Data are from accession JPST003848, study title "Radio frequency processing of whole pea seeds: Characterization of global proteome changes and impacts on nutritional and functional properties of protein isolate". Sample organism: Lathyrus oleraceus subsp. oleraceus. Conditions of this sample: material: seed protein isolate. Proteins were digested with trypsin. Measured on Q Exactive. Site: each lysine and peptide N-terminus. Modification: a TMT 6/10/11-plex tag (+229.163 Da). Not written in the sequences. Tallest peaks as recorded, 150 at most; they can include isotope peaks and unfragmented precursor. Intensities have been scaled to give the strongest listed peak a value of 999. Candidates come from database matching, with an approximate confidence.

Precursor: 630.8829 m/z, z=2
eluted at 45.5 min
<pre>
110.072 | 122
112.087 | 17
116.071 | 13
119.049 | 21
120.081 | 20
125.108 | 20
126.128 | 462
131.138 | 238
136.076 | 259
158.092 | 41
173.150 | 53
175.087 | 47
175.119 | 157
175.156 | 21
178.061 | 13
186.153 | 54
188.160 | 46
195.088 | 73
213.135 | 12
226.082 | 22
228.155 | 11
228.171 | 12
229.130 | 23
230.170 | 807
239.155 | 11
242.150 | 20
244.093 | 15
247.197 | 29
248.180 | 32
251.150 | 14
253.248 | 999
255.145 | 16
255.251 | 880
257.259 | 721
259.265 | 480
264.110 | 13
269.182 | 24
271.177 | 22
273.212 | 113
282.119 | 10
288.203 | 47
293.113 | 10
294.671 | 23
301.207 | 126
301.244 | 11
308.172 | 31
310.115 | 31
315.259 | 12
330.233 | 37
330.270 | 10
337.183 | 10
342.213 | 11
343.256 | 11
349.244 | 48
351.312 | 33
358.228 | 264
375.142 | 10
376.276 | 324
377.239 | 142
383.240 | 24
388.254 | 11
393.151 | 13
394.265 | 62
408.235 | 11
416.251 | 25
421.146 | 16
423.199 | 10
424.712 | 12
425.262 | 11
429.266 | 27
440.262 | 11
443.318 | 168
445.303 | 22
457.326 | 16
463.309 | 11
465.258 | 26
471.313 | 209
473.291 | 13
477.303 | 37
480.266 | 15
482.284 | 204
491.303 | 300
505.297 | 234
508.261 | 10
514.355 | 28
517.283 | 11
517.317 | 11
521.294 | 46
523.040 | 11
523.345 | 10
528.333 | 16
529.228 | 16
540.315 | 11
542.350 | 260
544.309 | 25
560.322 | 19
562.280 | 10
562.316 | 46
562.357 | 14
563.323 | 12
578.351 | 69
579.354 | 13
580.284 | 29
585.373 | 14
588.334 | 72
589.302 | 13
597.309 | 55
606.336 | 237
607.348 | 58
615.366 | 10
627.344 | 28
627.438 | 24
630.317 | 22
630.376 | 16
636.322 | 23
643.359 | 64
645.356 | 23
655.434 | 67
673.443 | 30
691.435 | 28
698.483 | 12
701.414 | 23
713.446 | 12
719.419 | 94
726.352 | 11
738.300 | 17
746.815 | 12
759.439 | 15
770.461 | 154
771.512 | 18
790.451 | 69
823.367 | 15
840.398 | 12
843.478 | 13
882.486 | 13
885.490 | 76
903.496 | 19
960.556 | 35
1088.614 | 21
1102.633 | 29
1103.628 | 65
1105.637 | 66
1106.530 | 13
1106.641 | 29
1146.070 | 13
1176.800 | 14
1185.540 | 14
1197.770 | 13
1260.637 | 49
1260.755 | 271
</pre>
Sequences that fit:
#1 LQALDDK, probability 85%
Modifications: only the fixed ones
Formula: C50[13C]8H99N11[15N]2O17
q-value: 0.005
From protein: Uncharacterized protein (KIW84_073700, A0A9D4VS12)
Location: 730-736
Protein's organism: Pisum sativum
Precursor neutral mass: 1259.751 Da
Order not fixed by the main ion series: none
Fragment matches: 126.128 tag reporter, 131.138 tag reporter, 230.170 cleaved tag, 315.259 a1, 343.256 b1, 376.276 y1, 443.318 a2, 471.313 b2, 473.291 y2-H2O, 491.303 y2, 514.355 a3, 542.350 b3, 589.302 y3-NH3, 606.336 y3, 627.438 a4, 655.434 b4, 719.419 y4, 770.461 b5, 790.451 y5, 885.490 b6, 1260.755 prec